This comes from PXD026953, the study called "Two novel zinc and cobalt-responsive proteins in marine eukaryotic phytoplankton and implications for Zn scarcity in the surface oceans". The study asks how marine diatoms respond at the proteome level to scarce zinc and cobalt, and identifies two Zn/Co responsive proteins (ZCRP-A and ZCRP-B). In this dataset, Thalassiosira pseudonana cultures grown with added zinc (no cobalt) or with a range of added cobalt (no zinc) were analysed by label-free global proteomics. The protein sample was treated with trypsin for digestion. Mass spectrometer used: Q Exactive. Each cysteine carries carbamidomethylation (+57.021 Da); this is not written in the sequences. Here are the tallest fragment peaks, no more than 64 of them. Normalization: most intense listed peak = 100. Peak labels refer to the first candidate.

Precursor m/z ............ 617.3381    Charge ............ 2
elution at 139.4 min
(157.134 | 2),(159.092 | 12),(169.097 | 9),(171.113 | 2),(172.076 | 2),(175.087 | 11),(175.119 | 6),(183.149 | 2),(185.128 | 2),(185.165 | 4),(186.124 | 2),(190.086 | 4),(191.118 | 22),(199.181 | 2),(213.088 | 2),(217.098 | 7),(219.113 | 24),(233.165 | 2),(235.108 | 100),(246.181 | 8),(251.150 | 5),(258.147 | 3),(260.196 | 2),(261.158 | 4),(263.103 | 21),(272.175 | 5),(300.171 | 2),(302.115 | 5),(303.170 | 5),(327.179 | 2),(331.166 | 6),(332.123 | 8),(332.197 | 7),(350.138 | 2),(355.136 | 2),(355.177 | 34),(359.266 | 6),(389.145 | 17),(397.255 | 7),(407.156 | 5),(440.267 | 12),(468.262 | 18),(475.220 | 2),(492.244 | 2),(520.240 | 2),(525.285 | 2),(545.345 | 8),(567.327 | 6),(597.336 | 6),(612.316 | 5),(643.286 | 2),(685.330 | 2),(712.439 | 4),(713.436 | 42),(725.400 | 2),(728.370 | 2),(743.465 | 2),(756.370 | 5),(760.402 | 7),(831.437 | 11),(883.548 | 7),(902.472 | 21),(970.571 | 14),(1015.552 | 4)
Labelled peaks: {"a2": 191.118, "b2": 219.113, "y2": 260.196, "b3": 332.197, "y3": 397.255, "y5": 597.336, "y6": 760.402, "y7": 831.437, "y8": 902.472, "y9": 1015.552}
Proposed peptide: AFIAAYAEHLK
Confidence in the match: 99%
Error: +5.1 ppm | Share of listed intensity explained: 19% | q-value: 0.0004